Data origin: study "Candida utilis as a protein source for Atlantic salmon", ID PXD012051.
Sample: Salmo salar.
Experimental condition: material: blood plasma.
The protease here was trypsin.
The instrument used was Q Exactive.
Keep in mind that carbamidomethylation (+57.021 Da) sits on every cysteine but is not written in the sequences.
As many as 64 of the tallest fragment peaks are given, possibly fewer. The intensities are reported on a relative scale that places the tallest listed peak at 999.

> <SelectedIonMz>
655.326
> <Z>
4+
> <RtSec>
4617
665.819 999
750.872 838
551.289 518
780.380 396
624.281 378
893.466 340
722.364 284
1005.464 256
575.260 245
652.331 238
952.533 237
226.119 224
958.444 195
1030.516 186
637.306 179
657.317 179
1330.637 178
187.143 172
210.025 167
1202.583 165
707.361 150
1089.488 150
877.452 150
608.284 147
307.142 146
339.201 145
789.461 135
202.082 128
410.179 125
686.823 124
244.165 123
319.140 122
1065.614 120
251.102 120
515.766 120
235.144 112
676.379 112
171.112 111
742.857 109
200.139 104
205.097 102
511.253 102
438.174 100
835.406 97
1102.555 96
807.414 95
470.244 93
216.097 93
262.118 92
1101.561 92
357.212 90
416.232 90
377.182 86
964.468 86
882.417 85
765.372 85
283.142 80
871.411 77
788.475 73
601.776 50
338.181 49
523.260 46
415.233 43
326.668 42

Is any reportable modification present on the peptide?
No reportable modification.

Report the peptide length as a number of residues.
The peptide is 25 residues long.

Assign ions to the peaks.
307.142 -> y2+ +CK | 624.281 -> y5+ +PGY | 780.380 -> y6+ +R | 893.466 -> y7+ +I | 1030.516 -> y8+ +H | 515.766 -> y8++ | 1101.561 -> y9+ +A | 551.289 -> y9++ | 637.306 -> y11++ +GD | 1330.637 -> y12+ +G | 665.819 -> y12++ | 722.364 -> y13++ +I | 750.872 -> y14++ +G | 807.414 -> y15++ +I | 357.212 -> b4+ | 1005.464 -> b10+ | 339.201 -> b4-H2O+ | 511.253 -> b6-NH3+ | 171.112 -> internal-GI | 216.097 -> internal-TN | 262.118 -> internal-NF | 319.140 -> internal-GNF | 1102.555 -> y9+ iso1

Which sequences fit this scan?
VGISGNFDTNIGIGGDAHIRPGYCK
Confidence: confident, 99%
Lower-ranked matches: none in contention